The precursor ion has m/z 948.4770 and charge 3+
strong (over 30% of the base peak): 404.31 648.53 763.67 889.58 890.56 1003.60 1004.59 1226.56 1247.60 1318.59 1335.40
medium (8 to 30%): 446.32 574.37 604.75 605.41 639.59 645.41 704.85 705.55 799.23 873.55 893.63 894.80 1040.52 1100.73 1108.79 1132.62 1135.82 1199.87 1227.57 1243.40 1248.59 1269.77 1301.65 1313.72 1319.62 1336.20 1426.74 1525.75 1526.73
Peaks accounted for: 446.32 y4; 574.37 y5 +Q; 645.41 y6 +A; 889.58 y8 +PF; 1003.60 y9 +N; 1132.62 y10 +E; 1247.60 y11 +D; 1318.59 y12 +A; 404.31 b1 +[+304.2054]-V; 605.41 b3 +SN; 1040.52 b8; 1226.56 b10 +SV; 1313.72 b11 +S; 1426.74 b12 +L; 1525.75 b13 +V; 763.67 b13++; 799.23 b14++ +A; 1135.82 b20++; 1199.87 b21++ +Q; 1243.40 b22++ +S; 1335.40 b24++ +AL; 1301.65 y12-NH3; 704.85 b12-H2O++; 1269.77 b23-H2O++; 893.63 b7 or y17-H2O++; 890.56 y8 M+1; 1004.59 y9 M+1; 1227.57 b10 M+1; 1248.59 y11 M+1; 1319.62 y12 M+1; 1526.73 b13 M+1
Match: [+304.2054]-VSNSGGSM[+15.9949]SVSLVADENPFAQSALR (very strong, 99%)
PTMs: an iTRAQ 8-plex tag on the N-terminus and oxidation on M8; Molecular formula: C112[13C]7H195N34[15N]O43S; Error: +0.6 ppm; Share of listed intensity explained: 85%; Bonds covered: 16 of 24; From protein: Gelsolin (Gsn, Q68FP1); Residues: 301-325; Measured neutral mass: 2842.409 Da; Residues the ladder does not order: S2-N3, S4-M8, S9-V10, P18-F19, A23-L24

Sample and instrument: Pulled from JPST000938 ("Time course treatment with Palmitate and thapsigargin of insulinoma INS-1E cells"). Species: Rattus rattus. Experimental condition: material: INS-1E insulinoma cells; strain: INS-1E. Proteolytic enzyme: trypsin. Instrument used: LTQ Orbitrap Velos. Fragmentation used: CID. Fragment m/z values are accurate only to about 0.5.